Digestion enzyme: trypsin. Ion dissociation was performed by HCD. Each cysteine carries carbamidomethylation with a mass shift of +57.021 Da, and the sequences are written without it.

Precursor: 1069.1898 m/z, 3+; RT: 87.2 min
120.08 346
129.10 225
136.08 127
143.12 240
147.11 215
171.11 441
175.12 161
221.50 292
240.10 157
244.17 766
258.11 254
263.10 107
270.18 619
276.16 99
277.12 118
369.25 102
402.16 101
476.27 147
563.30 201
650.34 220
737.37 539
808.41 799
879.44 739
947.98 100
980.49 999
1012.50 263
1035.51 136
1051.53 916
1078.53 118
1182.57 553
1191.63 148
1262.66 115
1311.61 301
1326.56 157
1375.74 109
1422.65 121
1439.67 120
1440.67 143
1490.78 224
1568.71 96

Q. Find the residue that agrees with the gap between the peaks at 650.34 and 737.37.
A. The residue mass of serine (S) is 87.03, which matches the gap of 87.03.

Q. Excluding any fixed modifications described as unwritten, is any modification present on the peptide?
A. Yes, this peptide has acetylation on the N-terminus.

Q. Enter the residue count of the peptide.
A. 28 residues.

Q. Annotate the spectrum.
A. 120.08 imm(F); 129.10 y1-H2O+; 136.08 imm(Y); 143.12 internal VA-CO; 147.11 y1+; 171.11 internal VA; 240.10 internal EQ-H2O; 258.11 internal EQ; 263.10 internal DF; 276.16 y2+; 277.12 internal FE; 476.27 y4+; 563.30 y5+; 650.34 y6+; 737.37 y7+; 808.41 y8+; 879.44 y9+; 947.98 b15++; 980.49 y10+; 1012.50 b16++; 1051.53 y11+; 1182.57 y12+; 1191.63 b9+; 1262.66 b10+; 1311.61 y13+; 1375.74 b11+; 1422.65 y14-NH3+; 1439.67 y14+; 1440.67 y14+ iso1; 1490.78 b12+; 1568.71 y15+

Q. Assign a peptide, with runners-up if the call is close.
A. {"[Acetyl]-DIKEKLCYVALDFEQEMATAASSSSLEK": 0.85}